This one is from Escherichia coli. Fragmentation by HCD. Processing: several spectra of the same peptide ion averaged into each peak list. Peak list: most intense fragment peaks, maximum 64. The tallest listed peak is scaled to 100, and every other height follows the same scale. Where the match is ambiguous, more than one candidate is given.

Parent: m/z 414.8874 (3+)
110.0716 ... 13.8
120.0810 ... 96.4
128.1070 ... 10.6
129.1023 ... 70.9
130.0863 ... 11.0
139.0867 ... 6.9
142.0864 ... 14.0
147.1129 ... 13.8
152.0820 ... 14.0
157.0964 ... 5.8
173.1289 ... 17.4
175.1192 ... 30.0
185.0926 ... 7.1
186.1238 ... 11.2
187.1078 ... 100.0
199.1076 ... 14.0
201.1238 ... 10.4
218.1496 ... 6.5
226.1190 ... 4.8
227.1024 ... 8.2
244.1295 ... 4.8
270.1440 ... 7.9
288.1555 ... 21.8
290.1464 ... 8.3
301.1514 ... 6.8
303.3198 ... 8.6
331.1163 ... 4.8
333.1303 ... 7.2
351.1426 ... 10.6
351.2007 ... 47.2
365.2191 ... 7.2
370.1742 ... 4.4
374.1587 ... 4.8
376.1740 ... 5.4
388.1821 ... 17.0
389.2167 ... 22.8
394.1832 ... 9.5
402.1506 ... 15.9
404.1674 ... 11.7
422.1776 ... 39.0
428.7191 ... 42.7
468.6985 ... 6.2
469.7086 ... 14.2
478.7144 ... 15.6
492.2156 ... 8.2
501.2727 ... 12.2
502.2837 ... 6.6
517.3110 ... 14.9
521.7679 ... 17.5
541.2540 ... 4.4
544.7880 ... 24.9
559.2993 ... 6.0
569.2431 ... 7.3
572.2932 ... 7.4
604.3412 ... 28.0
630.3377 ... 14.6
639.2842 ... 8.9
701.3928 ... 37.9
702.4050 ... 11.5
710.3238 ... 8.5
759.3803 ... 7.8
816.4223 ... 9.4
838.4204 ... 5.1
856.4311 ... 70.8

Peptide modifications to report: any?
Yes, it carries carboxymethylation on K3.

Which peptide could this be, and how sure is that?
VTK(+58.01)PEAGHFAK, 99%

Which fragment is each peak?
m/z 120.0810: imm. F
m/z 129.1023: y1-H2O
m/z 856.4311: y8
m/z 428.7191: y8(2+)
m/z 521.7679: y9(2+)
m/z 173.1289: a2
m/z 630.3377: y6
m/z 147.1129: y1
m/z 110.0716: imm. H
m/z 130.0863: y1-NH3
m/z 201.1238: b2
m/z 639.2842: internal PEAGHF
m/z 492.2156: internal PEAGH
m/z 759.3803: y7
m/z 572.2932: y10(2+)
m/z 365.2191: y3
m/z 218.1496: y2
m/z 559.2993: y5
m/z 838.4204: y8-H2O

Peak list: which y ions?
y1, y2, y3, y5, y6, y7, y8, y9 and y10.